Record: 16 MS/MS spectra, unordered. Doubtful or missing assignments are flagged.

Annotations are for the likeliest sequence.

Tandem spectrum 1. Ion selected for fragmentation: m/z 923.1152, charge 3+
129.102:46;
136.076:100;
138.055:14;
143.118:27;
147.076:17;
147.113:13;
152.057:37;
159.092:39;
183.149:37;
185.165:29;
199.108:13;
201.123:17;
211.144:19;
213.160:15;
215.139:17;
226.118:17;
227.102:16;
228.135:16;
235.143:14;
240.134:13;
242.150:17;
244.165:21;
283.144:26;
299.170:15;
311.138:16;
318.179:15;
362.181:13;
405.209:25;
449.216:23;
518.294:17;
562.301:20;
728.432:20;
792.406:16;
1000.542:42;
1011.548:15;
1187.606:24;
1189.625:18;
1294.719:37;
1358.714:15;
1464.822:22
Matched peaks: none made
Candidate peptides: not identified
Measured neutral mass: 2766.324 Da

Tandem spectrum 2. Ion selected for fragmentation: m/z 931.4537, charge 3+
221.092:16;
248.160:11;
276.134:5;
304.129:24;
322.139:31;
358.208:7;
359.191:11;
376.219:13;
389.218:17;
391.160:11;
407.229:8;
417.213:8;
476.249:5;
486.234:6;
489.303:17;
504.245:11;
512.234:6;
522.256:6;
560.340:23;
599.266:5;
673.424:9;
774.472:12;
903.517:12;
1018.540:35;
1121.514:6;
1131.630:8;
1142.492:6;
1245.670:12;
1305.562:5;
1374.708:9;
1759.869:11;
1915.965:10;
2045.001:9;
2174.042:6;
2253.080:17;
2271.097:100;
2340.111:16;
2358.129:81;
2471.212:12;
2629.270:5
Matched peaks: none made
Candidate peptides: none found
Measured neutral mass: 2791.339 Da

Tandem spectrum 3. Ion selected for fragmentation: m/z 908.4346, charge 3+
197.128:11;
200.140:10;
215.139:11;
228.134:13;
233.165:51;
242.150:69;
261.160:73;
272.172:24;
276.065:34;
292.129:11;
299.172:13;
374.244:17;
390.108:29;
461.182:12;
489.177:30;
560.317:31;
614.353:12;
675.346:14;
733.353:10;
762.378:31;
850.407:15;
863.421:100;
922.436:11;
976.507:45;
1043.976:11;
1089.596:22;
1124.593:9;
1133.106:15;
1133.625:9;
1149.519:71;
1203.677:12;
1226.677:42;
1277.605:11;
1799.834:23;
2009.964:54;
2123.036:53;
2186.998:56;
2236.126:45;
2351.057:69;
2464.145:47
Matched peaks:
233.165 a2
261.160 b2
374.244 b3
560.317 y5
675.346 y6
762.378 y7
863.421 y8
976.507 y9
1089.596 y10
2186.998 y19
Candidate peptides:
1. FLLYTNENPDNYQLITSDASNIR, carrying a sodium ion in place of a proton (+21.982 Da) at an undetermined site (0.40)
Measured neutral mass: 2722.282 Da

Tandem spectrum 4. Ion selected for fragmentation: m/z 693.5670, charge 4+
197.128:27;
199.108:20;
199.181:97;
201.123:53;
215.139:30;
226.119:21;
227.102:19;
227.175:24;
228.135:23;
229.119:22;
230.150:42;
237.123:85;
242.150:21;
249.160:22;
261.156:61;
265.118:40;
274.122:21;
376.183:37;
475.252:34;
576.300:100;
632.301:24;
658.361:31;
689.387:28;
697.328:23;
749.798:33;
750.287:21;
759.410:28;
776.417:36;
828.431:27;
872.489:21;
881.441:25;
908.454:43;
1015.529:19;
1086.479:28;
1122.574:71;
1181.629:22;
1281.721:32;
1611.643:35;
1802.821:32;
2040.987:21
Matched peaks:
199.181 a2
227.175 b2
261.156 y2
376.183 y3
475.252 y4
576.300 y5
689.387 y6
776.417 y7
Candidate peptides:
1. LIDDYGVEEEPAELPEGTSLTVDNK + a calcium ion in place of two protons (+37.947 Da) (site open) (0.40)
Measured neutral mass: 2770.239 Da

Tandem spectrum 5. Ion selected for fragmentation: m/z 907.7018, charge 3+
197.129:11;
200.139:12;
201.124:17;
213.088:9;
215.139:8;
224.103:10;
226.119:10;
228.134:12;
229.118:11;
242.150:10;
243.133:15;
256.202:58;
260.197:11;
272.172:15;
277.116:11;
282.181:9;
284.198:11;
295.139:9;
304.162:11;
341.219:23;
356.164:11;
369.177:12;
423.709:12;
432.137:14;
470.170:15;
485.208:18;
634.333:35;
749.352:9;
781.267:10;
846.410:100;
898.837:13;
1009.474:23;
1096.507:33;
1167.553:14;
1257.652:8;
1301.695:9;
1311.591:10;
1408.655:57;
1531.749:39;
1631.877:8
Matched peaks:
213.088 internal PD
272.172 y2
423.709 y7^2
432.137 b4
634.333 y5
749.352 y6
781.267 b7
846.410 y7
1009.474 y8
1096.507 y9
1167.553 y10
1311.591 y12
1408.655 y13
Candidate peptides:
1. [Carbamidomethyl]-DGSDYEGWC[Carbamidomethyl]WPGSASYPDFTNPR (0.45)
2. D[Carbamidomethyl]GSDYEGWC[Carbamidomethyl]WPGSASYPDFTNPR (0.10)
3. DGSD[Carbamidomethyl]YEGWC[Carbamidomethyl]WPGSASYPDFTNPR (0.10)
The peaks do not settle the modification site.
Measured neutral mass: 2720.084 Da

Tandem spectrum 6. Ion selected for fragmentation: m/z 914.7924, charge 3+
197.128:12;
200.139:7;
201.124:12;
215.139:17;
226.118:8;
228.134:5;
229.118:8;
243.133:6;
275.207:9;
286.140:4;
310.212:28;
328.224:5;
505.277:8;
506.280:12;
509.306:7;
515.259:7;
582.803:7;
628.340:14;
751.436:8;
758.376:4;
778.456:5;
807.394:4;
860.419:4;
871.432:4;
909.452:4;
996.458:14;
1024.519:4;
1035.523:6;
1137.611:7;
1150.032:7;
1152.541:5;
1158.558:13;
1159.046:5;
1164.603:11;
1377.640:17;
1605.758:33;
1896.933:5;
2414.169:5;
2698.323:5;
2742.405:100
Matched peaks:
197.128 b2-H2O
215.139 b2
226.118 internal APG
275.207 y2
286.140 internal GDL
310.212 b3-H2O
328.224 b3
509.306 y4
751.436 y6
1024.519 y9
1137.611 y10
1150.032 y21-NH3^2
1158.558 y21^2
1377.640 b13
1605.758 b15
1896.933 y17
Candidate peptides:
1. LTLVC[Carbamidomethyl]STAPGPLELDLTGDLESFKK with a potassium ion in place of a proton (+37.956 Da) (unlocalised) (0.40)
Measured neutral mass: 2741.355 Da

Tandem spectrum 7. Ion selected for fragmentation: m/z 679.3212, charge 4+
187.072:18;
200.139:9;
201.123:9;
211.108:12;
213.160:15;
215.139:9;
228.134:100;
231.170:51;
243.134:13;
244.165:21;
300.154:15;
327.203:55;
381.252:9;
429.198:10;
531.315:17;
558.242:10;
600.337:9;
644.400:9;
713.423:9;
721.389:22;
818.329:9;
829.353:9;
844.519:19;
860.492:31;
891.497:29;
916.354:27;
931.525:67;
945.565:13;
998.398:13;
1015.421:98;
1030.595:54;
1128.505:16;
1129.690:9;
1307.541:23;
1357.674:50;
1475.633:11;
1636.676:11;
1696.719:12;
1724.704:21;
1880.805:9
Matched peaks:
300.154 b3
721.389 y6
891.497 y8
1307.541 b12
1636.676 b15-NH3
1696.719 a16
1724.704 b16
1880.805 b18
Candidate peptides:
1. AVENPTATEIQDVC[Carbamidomethyl]SAVGLNAFLEK and a calcium ion in place of two protons (+37.947 Da), position not fixed by the fragments (0.40)
Measured neutral mass: 2713.256 Da

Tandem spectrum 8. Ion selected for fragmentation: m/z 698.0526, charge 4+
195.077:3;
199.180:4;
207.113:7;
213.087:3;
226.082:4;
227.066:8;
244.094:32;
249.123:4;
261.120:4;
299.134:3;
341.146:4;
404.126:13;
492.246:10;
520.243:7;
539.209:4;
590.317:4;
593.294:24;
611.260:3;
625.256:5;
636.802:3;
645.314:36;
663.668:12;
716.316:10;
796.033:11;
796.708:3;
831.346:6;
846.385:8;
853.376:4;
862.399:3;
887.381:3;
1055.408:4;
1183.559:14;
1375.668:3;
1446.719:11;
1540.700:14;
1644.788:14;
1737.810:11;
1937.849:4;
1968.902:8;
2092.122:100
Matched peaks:
226.082 b2-H2O
227.066 b2-NH3
244.094 b2
404.126 b3
625.256 b10^2
716.316 y6
796.033 y21^3
853.376 y7
887.381 b16^2
1540.700 y14
Candidate peptides:
1. DQC[Carbamidomethyl]PGDRPEH[Carbamidomethyl]PEAGGIYHC[Carbamidomethyl]HNSAK (0.35)
Measured neutral mass: 2788.181 Da

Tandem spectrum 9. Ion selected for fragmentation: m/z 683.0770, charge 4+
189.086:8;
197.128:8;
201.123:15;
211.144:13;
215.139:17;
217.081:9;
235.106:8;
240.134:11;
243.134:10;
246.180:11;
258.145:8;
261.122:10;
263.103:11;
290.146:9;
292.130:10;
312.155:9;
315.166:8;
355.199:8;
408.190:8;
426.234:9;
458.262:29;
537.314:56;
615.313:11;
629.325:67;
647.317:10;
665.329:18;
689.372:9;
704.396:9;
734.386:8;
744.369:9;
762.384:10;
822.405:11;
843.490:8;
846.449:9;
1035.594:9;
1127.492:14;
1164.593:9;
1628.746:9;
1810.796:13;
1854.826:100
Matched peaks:
197.128 internal VP
211.144 internal PI
215.139 internal LE-CO
240.134 b2-H2O
243.134 internal LE
258.145 b2
261.122 internal PY
290.146 y2
315.166 y5^2
355.199 b3
408.190 internal PYF
629.325 y5
647.317 b5-H2O
665.329 b5
734.386 a6
744.369 b6-H2O
762.384 b6
1628.746 y13
1854.826 y15
Candidate peptides:
1. EKPYFPIPEDC[Carbamidomethyl]TFIQNVPLEDR plus a sodium ion in place of a proton (+21.982 Da), site not determined (0.40)
Measured neutral mass: 2728.279 Da

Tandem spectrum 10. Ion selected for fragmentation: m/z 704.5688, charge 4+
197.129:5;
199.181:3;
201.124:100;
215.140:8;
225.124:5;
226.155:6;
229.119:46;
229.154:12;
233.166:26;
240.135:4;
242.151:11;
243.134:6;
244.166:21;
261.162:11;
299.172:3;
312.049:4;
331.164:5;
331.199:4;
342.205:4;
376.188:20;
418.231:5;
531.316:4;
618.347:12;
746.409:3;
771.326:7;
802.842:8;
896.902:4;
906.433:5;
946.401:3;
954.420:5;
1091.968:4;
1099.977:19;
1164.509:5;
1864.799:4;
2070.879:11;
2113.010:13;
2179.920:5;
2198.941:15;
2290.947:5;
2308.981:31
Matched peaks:
197.129 internal TI-H2O
201.124 a2
215.140 internal TI
226.155 y2-H2O
229.119 b2
233.166 internal LF-CO
242.151 internal LQ
244.166 y2
261.162 internal LF
299.172 internal LQG
331.199 y3
376.188 b3
418.231 y4
531.316 y5
618.347 y6
746.409 y7
906.433 y8
954.420 y17^2
1099.977 y20^2
2070.879 y18
2179.920 b19-H2O
2198.941 y20
2308.981 y21-H2O
Candidate peptides:
1. DLFLQGAYDTISQNFGTC[Carbamidomethyl]QSLSSPK, carrying a calcium ion in place of two protons (+37.947 Da) at an undetermined site (0.90)
Taxon: Mus musculus; Measured neutral mass: 2814.246 Da

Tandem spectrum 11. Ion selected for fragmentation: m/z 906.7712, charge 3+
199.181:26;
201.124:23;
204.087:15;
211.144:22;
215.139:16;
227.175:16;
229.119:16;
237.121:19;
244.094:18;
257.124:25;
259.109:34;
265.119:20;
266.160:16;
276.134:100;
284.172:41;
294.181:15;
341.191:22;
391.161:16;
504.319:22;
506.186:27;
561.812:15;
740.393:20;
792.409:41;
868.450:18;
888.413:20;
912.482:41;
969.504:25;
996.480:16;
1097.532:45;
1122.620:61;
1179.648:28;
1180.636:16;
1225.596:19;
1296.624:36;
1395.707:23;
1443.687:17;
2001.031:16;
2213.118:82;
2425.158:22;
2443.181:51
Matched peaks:
201.124 internal LD-CO
211.144 internal PL
215.139 internal LT
229.119 internal LD
244.094 internal QD
259.109 b2-NH3
266.160 y2-H2O
276.134 b2
284.172 y2
391.161 b3
506.186 b4
561.812 y10^2
740.393 y6
912.482 y8
1122.620 y10
1395.707 y13
2001.031 y18
2213.118 y20
2425.158 y22-H2O
2443.181 y22
Candidate peptides:
1. FQDDPDGLH[Carbamidomethyl]QLDGTPLTAEDIVHK (0.30)
2. FQDDPD[Carbamidomethyl]GLHQLDGTPLTAEDIVHK (0.05)
The peaks do not settle the modification site.
Measured neutral mass: 2717.292 Da

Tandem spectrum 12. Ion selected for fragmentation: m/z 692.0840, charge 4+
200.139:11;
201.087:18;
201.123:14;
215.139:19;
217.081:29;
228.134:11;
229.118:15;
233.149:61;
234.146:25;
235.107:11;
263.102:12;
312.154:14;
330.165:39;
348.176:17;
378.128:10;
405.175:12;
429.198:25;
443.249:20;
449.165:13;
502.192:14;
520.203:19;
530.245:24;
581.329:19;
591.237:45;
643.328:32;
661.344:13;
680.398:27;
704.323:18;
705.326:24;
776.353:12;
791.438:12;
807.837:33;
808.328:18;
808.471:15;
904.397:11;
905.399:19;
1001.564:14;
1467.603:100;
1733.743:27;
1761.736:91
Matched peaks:
234.146 y2
581.329 y5
680.398 y6
791.438 y7-NH3
1467.603 b14
1733.743 a16
1761.736 b16
Candidate peptides:
1. SGSLEFSIPGQPNDFFPVQVSFISK with a calcium ion in place of two protons (+37.947 Da) (unlocalised) (0.40)
Measured neutral mass: 2764.307 Da

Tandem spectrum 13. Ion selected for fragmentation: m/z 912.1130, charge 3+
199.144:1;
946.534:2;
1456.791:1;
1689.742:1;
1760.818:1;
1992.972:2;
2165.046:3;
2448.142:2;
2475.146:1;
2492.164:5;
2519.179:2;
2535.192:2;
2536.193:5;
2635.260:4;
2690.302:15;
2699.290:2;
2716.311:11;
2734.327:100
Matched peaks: none made
Candidate peptides: none found
Measured neutral mass: 2733.317 Da

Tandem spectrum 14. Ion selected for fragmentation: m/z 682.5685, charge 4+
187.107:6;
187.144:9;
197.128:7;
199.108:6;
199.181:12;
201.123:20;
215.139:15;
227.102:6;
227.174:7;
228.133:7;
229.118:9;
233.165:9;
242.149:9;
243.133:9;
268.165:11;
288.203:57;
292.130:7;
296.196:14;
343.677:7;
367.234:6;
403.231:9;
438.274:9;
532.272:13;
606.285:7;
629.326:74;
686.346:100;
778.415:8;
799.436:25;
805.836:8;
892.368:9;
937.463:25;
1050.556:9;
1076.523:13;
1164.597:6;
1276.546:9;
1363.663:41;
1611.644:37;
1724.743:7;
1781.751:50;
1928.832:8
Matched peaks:
199.108 internal PE-CO
201.123 internal IN[Deamidated]-CO
227.102 internal PE
229.118 internal IN[Deamidated]
268.165 internal LGP
288.203 y2
343.677 y6^2
403.231 y3
532.272 y4
629.326 y5
686.346 y6
799.436 y7
1276.546 b10
1611.644 b13
1724.743 b14
1781.751 b15
1928.832 b16
Candidate peptides:
1. YSHDFNFHIN[Deamidated]YGDLGFLGPEDLR (0.45)
2. YSHDFN[Deamidated]FHINYGDLGFLGPEDLR (0.30)
3. YSHDFNFHINYGDLGFLGPEDLR selected as M+1 (0.05)
Measured neutral mass: 2726.245 Da

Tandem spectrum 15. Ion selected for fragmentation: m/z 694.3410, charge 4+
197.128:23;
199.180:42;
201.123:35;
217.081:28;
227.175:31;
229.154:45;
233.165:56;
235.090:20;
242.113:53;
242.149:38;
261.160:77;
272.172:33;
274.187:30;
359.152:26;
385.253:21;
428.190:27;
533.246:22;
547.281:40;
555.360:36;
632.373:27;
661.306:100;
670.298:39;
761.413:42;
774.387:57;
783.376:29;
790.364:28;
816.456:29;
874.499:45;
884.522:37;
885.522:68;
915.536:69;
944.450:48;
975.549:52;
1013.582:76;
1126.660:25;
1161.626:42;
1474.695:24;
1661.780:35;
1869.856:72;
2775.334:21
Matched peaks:
274.187 y2
533.246 b4
547.281 y5
661.306 b5
774.387 b6
790.364 y7
944.450 y17^2
1869.856 y17-H2O
Candidate peptides:
1. RNDFQLIGIQDGYLSLLQDSGEVR and a calcium ion in place of two protons (+37.947 Da), position not fixed by the fragments (0.40)
Measured neutral mass: 2773.335 Da

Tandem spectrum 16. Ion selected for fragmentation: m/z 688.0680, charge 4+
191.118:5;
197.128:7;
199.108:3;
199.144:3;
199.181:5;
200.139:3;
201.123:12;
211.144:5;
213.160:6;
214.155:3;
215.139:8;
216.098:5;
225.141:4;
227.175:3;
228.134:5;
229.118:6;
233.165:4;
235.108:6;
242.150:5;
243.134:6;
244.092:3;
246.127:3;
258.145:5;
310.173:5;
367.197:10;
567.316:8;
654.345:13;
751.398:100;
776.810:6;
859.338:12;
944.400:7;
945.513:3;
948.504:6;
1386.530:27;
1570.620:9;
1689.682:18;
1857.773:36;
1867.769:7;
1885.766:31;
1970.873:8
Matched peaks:
201.123 internal SL
211.144 internal LP
215.139 internal LE-CO
216.098 a2
235.108 internal SF
242.150 internal GAL
243.134 internal LE
244.092 b2
258.145 internal SLG
310.173 y2
367.197 y3
567.316 y5
654.345 y6
751.398 y7
1386.530 b12
1570.620 b14
1857.773 a17
1867.769 b17-H2O
1885.766 b17
Candidate peptides:
1. NEC[Carbamidomethyl]LEAGALFQDPSFPALPSSLGYK plus a calcium ion in place of two protons (+37.947 Da), site not determined (0.40)
Measured neutral mass: 2748.243 Da

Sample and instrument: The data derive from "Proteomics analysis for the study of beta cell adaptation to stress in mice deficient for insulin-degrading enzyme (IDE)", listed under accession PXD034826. The sample was taken from Mus musculus. Digestion protease: trypsin. Mass spectrometer used: timsTOF. Charge deconvolution was applied to those fragments whose charge was readable.